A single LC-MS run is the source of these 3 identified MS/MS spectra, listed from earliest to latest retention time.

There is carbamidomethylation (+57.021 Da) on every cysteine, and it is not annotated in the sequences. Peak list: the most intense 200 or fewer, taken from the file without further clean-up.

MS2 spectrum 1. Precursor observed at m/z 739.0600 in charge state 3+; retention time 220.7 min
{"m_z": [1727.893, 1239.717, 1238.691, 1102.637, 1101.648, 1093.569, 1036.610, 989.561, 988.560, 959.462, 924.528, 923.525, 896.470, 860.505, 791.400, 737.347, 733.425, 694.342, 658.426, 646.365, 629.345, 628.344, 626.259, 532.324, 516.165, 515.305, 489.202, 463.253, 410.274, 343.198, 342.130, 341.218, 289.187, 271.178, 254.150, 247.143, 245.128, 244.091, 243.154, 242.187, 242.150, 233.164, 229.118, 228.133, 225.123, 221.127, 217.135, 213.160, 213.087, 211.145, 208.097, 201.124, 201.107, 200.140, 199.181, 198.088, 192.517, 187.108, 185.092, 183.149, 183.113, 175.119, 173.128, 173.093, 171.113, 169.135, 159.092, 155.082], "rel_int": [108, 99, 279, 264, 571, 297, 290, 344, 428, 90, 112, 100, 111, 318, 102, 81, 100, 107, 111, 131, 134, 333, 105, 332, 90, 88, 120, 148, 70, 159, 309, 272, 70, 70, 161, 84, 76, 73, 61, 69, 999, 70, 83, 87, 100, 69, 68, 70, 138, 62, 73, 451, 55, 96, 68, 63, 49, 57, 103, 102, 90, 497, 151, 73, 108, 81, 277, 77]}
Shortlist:
  IQVFPDEFHLQTLNPFLR with an M+1 precursor, highly likely, 90%
Protein match: Vacuolar protein sorting-associated protein 35 (VPS35, Q96QK1)
Neutral mass: 2214.158 Da (M+1 peak)
Peak assignments:
y_1 175.119
y_4 532.324
y_5 646.365
y_7 860.505
y_8 988.560
y_9 1101.648
y_10 1238.691
b_2 242.150
b_3 341.218
y_2-NH3 271.178
y_4-NH3 515.305
b_2-NH3 225.123
b_8-NH3 959.462
internal PDE 342.130
internal LQT 343.198
internal FPDE 489.202
internal PDEFH 626.259
b_2 iso1 243.154
y_8 iso1 989.561

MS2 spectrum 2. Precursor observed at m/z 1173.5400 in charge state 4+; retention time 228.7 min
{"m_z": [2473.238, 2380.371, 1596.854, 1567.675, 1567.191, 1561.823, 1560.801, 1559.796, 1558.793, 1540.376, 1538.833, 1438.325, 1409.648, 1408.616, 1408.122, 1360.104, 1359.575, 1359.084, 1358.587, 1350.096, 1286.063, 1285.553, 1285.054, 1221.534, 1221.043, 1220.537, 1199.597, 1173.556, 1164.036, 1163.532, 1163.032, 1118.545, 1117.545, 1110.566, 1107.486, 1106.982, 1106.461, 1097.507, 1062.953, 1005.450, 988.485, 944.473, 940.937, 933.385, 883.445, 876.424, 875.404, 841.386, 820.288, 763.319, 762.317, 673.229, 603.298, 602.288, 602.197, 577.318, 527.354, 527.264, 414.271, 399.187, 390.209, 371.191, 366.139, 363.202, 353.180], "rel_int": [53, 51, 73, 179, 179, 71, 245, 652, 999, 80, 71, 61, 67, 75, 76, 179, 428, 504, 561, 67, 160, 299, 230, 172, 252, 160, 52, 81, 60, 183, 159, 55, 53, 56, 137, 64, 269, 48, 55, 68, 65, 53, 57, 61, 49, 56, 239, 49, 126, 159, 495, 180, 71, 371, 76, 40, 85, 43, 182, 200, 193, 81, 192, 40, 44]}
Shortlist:
  KCLRDGAGDVAFIRESTVFEDLSDEAERDEYELLCPDNTR, highly likely, 90%
Error: -5.2 ppm
Protein match: Lactotransferrin (LTF, P02788)
Neutral mass: 4690.131 Da
Peak assignments:
y_3 390.209
y_5 602.288
y_6 762.317
y_7 875.404
y_8 988.485
y_9 1117.545
y_11 1409.648
y_15²⁺ 940.937
y_16²⁺ 1005.450
y_17²⁺ 1062.953
y_18²⁺ 1106.461
y_19²⁺ 1163.032
y_20²⁺ 1220.537
y_21²⁺ 1285.054
y_22²⁺ 1358.587
y_23²⁺ 1408.122
y_22-NH3²⁺ 1350.096
b_8-NH3 841.386
y_6 iso1 763.319
y_9 iso1 1118.545
y_19²⁺ iso1 1163.532
y_19²⁺ iso2 1164.036
y_20²⁺ iso1 1221.043
y_21²⁺ iso1 1285.553
y_21²⁺ iso2 1286.063
y_22²⁺ iso1 1359.084
y_22²⁺ iso2 1359.575
y_23²⁺ iso1 1408.616

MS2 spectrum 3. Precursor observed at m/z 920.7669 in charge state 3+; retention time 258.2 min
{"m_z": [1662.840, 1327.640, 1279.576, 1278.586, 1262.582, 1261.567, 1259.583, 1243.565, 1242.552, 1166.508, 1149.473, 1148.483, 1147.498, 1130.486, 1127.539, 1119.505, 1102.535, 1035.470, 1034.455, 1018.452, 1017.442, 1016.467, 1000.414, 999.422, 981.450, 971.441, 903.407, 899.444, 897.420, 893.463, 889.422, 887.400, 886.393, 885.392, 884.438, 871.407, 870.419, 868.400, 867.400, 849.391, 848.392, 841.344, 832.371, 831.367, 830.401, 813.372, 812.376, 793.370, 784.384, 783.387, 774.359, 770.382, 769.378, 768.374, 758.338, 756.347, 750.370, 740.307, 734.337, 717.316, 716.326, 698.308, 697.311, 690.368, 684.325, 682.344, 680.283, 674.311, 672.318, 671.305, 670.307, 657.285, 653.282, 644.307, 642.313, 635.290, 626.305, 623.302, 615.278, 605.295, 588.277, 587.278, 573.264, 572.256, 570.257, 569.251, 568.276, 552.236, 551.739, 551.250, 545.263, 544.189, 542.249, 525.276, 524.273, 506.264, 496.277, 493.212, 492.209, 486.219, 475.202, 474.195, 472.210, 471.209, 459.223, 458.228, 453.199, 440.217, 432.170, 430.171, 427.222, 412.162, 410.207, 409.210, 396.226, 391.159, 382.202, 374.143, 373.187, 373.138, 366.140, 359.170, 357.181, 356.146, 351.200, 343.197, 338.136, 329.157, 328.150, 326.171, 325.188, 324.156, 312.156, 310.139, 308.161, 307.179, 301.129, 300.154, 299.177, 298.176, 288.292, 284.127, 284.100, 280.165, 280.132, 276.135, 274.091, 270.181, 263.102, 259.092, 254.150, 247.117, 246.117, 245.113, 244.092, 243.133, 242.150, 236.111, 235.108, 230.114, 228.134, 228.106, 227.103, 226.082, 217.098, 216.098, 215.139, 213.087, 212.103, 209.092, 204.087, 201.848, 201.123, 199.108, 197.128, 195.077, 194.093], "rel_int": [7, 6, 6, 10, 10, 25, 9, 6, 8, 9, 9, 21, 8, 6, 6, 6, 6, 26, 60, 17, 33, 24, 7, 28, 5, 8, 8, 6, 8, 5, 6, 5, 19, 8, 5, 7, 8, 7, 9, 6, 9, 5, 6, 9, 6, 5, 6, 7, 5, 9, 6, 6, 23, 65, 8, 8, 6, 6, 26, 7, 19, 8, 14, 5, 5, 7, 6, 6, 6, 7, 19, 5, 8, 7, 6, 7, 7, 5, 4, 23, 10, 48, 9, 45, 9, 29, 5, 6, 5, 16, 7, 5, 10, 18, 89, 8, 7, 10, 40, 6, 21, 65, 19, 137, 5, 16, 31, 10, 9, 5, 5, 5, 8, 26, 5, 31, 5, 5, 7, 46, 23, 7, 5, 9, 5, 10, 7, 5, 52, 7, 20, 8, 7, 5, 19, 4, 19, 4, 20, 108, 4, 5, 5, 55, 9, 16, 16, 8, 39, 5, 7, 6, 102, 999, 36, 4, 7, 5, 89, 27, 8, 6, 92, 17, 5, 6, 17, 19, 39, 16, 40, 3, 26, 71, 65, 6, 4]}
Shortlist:
  DFQTLENWMLQTLNEEPVTPEPE, highly likely, 90%
Error: +5.5 ppm
Protein match: Thioredoxin domain-containing protein 5 (TXNDC5, Q8NBS9)
Neutral mass: 2759.279 Da
Peak assignments:
y_2 245.113
y_4 471.209
y_5 572.256
y_7 768.374
y_8 897.420
b_2 263.102
b_3 391.159
b_4 492.209
b_5 605.295
b_6 734.337
b_8 1034.455
b_10 1278.586
y_2-H2O 227.103
y_3-H2O 356.146
y_4-H2O 453.199
y_7-H2O 750.370
b_4-H2O 474.195
b_5-H2O 587.278
b_6-H2O 716.326
b_6-NH3 717.316
b_8-NH3 1017.442
b_9-H2O 1147.498
b_9-NH3 1148.483
b_10-NH3 1261.567
a_2 235.108
internal PV 197.128
internal TP 199.108
internal VT 201.123
internal QT-H2O 212.103
internal TL 215.139
internal EN-CO 216.098
internal EN-H2O 226.082
internal LN 228.134
internal QT 230.114
internal LQ 242.150
internal LE 243.133
internal EN 244.092
internal EE 259.092
internal FQ 276.135
internal PVT-H2O 280.165
internal PVT 298.176
internal NW 301.129
internal EPV-H2O 308.161
internal TPE-H2O 310.139
internal PEP 324.156
internal QTL-H2O 325.188
internal EPV 326.171
internal TPE 328.150
internal QTL 343.197
internal NEE 373.138
internal MLQ 373.187
internal ENW-H2O 412.162
internal EPVT 427.222
internal ENW 430.171
internal NWM 432.170
internal TLEN 458.228
internal LNEE 486.219
internal PVTPE 524.273
y_2-H2O iso1 228.106
a_2 iso1 236.111
y_2 iso1 246.117
y_2 iso2 247.117
internal PVT iso1 299.177
internal NEE iso1 374.143
y_4 iso1 472.210
b_4-H2O iso1 475.202
b_4 iso1 493.212
internal PVTPE iso1 525.276
y_5 iso1 573.264
b_5-H2O iso1 588.277
y_7 iso1 769.378
y_7 iso2 770.382
b_8-NH3 iso1 1018.452

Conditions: Source species: Homo sapiens. Recorded for this sample: material: colon mucosa biopsy (sigmoid); clinical group: ulcerative colitis (non-inflamed tissue); method: nanoLC C18, Q Exactive Plus, positive DDA, label-free. Fragmentation type: HCD.